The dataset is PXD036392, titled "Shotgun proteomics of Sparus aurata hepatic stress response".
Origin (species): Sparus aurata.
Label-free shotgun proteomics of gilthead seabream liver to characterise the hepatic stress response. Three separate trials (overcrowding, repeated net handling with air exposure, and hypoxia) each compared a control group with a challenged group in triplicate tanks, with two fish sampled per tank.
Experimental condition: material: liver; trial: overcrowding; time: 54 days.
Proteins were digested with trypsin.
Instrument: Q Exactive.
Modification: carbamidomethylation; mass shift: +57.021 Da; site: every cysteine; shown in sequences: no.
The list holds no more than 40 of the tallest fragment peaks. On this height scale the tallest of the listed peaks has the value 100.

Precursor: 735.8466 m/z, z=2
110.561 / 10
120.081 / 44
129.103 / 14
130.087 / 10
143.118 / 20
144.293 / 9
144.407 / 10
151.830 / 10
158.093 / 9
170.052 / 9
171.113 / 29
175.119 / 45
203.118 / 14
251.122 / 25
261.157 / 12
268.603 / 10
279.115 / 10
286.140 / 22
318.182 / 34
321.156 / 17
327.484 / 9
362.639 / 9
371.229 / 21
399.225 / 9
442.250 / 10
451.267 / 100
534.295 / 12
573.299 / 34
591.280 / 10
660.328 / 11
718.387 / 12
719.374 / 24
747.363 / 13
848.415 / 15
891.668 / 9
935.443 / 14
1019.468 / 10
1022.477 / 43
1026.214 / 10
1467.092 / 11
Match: AVFMSSTSSPSGANK
Assignment confidence: high
Mods: none; Monoisotopic mass: 1469.6820 Da; Precursor mass error: -2.3 ppm; Matched intensity: 39%; Stretches of unproven order: A1-V2, P10-A13, N14-K15
Assignments:
120.08  imm F
129.10  y(1)-H2O
130.09  y(1)-NH3
143.12  a(2)
171.11  b(2)
261.16  y(2)
318.18  b(3)
573.30  y(6)
660.33  y(7)
747.36  y(8)
848.42  y(9)
935.44  y(10)
1022.48  y(11)